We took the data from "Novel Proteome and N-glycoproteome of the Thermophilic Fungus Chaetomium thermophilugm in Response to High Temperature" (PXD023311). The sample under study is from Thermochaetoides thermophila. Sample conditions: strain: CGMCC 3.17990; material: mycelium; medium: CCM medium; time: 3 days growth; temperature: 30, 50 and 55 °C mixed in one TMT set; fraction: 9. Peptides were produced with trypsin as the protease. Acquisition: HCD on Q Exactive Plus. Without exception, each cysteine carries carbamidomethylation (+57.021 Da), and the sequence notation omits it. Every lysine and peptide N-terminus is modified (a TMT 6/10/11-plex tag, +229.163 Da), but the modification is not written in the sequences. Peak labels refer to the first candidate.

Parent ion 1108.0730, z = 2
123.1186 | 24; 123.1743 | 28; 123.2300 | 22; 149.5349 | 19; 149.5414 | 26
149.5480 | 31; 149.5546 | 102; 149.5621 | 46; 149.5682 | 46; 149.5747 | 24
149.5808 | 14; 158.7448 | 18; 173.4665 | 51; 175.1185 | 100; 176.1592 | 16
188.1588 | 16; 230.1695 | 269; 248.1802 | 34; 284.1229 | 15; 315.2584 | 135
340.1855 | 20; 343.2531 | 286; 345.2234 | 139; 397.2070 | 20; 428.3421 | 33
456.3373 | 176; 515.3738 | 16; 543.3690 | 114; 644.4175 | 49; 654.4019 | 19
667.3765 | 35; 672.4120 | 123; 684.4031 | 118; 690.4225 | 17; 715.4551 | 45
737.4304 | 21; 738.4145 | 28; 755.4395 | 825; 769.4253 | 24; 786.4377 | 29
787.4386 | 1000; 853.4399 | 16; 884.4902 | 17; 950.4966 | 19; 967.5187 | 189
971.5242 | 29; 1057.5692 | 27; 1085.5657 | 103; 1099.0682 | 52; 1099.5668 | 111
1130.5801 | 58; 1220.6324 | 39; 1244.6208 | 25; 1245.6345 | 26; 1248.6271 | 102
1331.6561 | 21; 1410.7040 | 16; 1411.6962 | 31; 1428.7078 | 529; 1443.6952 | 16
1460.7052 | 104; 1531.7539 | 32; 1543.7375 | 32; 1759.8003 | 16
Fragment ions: y1 = 175.1185, y3 = 345.2234, y6 = 684.4031, y7 = 755.4395, y9 = 967.5187, y10 = 1130.5801, y11 = 1244.6208, y12 = 1331.6561, y13 = 1428.7078, y14 = 1543.7375, y16 = 1759.8003, b1 = 343.2531, b2 = 456.3373, b3 = 543.3690, b4 = 672.4120, b5 = 787.4386, b6 = 884.4902, b7 = 971.5242, b8 = 1085.5657, b9 = 1248.6271, b11 = 1460.7052, b12 = 1531.7539, y6-NH3 = 667.3765, y7-H2O = 737.4304, y7-NH3 = 738.4145, y8-NH3 = 853.4399, y9-NH3 = 950.4966, y13-H2O = 1410.7040, b4-H2O = 654.4019, b5-H2O = 769.4253, a1 = 315.2584, a2 = 428.3421, a3 = 515.3738, a4 = 644.4175, a8 = 1057.5692, a9 = 1220.6324, parent-H2O²⁺ = 1099.0682, parent-NH3²⁺ = 1099.5668, int PDA = 284.1229, int PLE = 340.1855, int DAPL = 397.2070, whole tag = 230.1695, y11+i = 1245.6345
Candidates:
1) LLSEDPSNYPDAPLEGIR (0.99)
Elemental formula: C95[13C]4H156N23[15N]O33
Precursor mass error: -2.6 ppm
Backbone bonds with an ion: 13 of 17
Source protein: Putative oxysterol binding protein (CTHT_0051110, G0SDA8)
Location: 1073-1090